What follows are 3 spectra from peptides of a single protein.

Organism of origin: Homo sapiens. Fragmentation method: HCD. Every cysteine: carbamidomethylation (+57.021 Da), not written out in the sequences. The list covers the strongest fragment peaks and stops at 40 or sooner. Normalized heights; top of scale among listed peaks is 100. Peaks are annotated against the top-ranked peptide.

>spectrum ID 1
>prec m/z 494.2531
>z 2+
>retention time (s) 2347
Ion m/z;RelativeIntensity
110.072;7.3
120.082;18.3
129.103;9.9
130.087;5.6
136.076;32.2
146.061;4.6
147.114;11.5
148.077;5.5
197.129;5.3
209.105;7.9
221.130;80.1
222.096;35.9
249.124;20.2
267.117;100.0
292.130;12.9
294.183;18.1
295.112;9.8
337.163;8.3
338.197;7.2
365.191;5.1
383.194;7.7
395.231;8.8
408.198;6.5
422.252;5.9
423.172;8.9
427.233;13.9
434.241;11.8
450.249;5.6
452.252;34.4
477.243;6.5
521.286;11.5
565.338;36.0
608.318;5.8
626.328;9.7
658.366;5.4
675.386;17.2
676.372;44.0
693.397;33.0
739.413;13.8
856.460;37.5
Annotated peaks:
120.082 → F immonium
129.103 → y1-H2O
130.087 → y1-NH3
136.076 → Y immonium
147.114 → y1
221.130 → internal TF-CO
249.124 → internal TF
267.117 → a2
292.130 → internal YQ
294.183 → y2
295.112 → b2
338.197 → y6-H2O²⁺
395.231 → y3
423.172 → b3
434.241 → y4-H2O
452.252 → y4
565.338 → y5
675.386 → y6-H2O
676.372 → y6-NH3
693.397 → y6
856.460 → y7
Possible identities:
1. MYQIGTFK (0.99)

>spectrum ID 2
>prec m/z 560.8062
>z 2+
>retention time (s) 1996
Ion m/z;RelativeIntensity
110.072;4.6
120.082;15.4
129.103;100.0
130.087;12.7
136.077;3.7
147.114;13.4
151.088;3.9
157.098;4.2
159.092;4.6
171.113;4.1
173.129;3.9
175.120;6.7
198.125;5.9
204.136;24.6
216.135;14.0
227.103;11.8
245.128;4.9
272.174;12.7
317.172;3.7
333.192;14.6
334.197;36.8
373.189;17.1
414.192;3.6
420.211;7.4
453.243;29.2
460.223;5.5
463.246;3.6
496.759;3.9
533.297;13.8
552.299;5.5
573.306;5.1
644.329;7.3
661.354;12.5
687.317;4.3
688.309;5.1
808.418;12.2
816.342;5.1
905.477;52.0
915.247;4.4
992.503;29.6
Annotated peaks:
120.082 → F immonium
129.103 → y1-H2O
130.087 → y1-NH3
147.114 → y1
198.125 → b2-H2O
204.136 → y2
216.135 → b2
245.128 → internal PF
373.189 → internal PFQ
420.211 → y4
453.243 → y8²⁺
460.223 → internal SPFQ
496.759 → y9²⁺
533.297 → y5
552.299 → precursor-NH3²⁺
573.306 → internal PFQLS
644.329 → y6-NH3
661.354 → y6
808.418 → y7
905.477 → y8
992.503 → y9
Possible identities:
1. KSPFQLSEGK (0.99)

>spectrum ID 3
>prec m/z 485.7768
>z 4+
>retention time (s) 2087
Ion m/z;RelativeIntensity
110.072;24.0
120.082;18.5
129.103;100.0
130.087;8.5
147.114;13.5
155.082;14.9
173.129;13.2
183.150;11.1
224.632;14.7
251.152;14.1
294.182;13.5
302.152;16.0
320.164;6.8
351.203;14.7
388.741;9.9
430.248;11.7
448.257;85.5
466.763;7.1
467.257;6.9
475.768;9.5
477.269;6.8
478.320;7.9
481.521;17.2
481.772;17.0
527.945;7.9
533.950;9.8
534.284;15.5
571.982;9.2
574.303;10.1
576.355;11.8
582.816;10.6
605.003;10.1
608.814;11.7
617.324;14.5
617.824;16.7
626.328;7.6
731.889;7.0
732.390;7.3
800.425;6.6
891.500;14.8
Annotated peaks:
110.072 → H immonium
120.082 → F immonium
129.103 → y1-H2O
130.087 → y1-NH3
147.114 → y1
155.082 → internal PG
224.632 → y4²⁺
251.152 → internal LH
294.182 → y2
302.152 → internal PGF
351.203 → y3
388.741 → y7²⁺
430.248 → y4-H2O
448.257 → y4
466.763 → b8-H2O²⁺
467.257 → b8-NH3²⁺
475.768 → b8²⁺
478.320 → b4
481.521 → precursor-NH3⁴⁺
481.772 → precursor-NH3⁴⁺ M+1
533.950 → y14³⁺
534.284 → y14³⁺ M+1
574.303 → b10-NH3²⁺
576.355 → y5
582.816 → b10²⁺
617.324 → b11-H2O²⁺
617.824 → b11-NH3²⁺
626.328 → b11²⁺
731.889 → y13²⁺
732.390 → y13²⁺ M+1
800.425 → y14²⁺
891.500 → y8
Possible identities:
1. KVLHFSHTVDSLKPGFK (0.99)

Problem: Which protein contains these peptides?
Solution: Serpin B11 (SERPINB11, Q96P15).

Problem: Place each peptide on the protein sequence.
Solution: KVLHFSHTVDSLKPGFK (56-72), KSPFQLSEGK (199-208), MYQIGTFK (215-222).

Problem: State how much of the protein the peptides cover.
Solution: 35/392 residues (9%).